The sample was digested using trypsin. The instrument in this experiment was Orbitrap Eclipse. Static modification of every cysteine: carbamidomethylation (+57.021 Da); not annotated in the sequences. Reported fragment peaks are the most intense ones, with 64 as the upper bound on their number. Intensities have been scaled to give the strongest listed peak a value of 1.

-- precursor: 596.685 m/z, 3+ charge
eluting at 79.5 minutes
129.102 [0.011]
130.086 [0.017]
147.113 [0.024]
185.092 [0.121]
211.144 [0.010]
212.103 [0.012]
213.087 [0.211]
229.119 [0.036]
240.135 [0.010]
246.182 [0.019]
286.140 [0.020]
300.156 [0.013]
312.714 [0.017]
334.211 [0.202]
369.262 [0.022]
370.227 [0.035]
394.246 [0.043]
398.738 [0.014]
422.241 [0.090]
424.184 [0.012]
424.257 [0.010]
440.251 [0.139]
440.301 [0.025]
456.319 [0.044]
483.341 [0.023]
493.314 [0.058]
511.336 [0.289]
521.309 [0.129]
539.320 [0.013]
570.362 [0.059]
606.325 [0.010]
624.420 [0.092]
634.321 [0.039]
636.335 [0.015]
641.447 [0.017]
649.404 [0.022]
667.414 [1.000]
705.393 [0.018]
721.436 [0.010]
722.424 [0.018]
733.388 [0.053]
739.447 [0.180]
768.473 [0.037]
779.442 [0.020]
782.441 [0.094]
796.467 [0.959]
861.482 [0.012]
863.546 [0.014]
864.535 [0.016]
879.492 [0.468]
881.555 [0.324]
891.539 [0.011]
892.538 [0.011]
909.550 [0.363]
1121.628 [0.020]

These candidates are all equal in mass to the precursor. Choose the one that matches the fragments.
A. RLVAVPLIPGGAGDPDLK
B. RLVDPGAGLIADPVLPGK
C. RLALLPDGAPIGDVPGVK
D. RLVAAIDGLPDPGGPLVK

RLVAAIDGLPDPGGPLVK (D).

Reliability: very strong, 99%
Peak identities:
m/z 147.113: y1
m/z 246.182: y2
m/z 456.319: y4
m/z 570.362: y6
m/z 667.414: y7
m/z 334.211: y7++
m/z 782.441: y8
m/z 879.492: y9
m/z 440.251: y9++
m/z 369.262: b3
m/z 440.301: b4
m/z 511.336: b5
m/z 624.420: b6
m/z 312.714: b6++
m/z 739.447: b7
m/z 370.227: b7++
m/z 796.467: b8
m/z 398.738: b8++
m/z 909.550: b9
m/z 1121.628: b11
m/z 129.102: y1-H2O
m/z 130.086: y1-NH3
m/z 861.482: y9-H2O
m/z 721.436: b7-H2O
m/z 722.424: b7-NH3
m/z 779.442: b8-NH3
m/z 891.539: b9-H2O
m/z 483.341: a5
m/z 768.473: a8
m/z 881.555: a9
m/z 185.092: int. PD-CO
m/z 211.144: int. LP
m/z 212.103: int. PGG
m/z 213.087: int. PD
m/z 229.119: int. ID
m/z 286.140: int. IDG
m/z 300.156: int. AID
m/z 422.241: int. PGGPL
m/z 424.184: int. PDPGG
m/z 521.309: int. PGGPLV
m/z 892.538: b9-H2O isotope